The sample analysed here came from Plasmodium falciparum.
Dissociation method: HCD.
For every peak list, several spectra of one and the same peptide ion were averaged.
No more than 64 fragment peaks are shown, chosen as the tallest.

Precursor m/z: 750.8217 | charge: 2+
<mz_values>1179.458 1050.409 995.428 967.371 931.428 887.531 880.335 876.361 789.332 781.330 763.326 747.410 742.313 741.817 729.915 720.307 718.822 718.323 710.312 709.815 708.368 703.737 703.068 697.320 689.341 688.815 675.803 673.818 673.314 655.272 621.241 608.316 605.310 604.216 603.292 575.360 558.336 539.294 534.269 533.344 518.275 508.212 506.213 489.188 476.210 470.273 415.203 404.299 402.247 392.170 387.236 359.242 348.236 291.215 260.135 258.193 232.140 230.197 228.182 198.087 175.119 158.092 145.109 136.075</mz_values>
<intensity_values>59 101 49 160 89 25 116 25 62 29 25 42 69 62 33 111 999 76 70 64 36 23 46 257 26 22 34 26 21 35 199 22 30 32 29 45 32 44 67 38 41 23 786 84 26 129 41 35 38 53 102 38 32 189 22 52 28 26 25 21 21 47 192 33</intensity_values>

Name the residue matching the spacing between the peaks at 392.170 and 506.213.
For a gap of 114.043, the match is asparagine (N), with residue mass 114.043.

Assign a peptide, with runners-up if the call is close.
[iTRAQ4plex]-IEM[Oxidation]SC[Carbamidomethyl]VDNC[Carbamidomethyl]GR [99%]

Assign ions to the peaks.
718.822 is parent-CH4SO^2; 506.213 is y4; 621.241 is y5; 145.109 is cleaved tag; 967.371 is y8; 470.273 is b3-CH4SO; 880.335 is y7; 720.307 is y6; 387.236 is b2; 1050.409 is y9-CH4SO; 931.428 is b7-CH4SO; 489.188 is y4-NH3; 742.313 is parent-NH3^2; 534.269 is b3; 741.817 is parent-H2O^2; 1179.458 is y10-CH4SO; 392.170 is y3; 258.193 is b1; 995.428 is b7; 158.092 is y1-NH3; 359.242 is a2; 604.216 is y5-NH3; 781.330 is b5; 603.292 is b4-H2O; 232.140 is y2; 230.197 is a1; 763.326 is b5-H2O; 175.119 is y1

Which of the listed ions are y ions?
y1, y2, y3, y4, y5, y6, y7 and y8.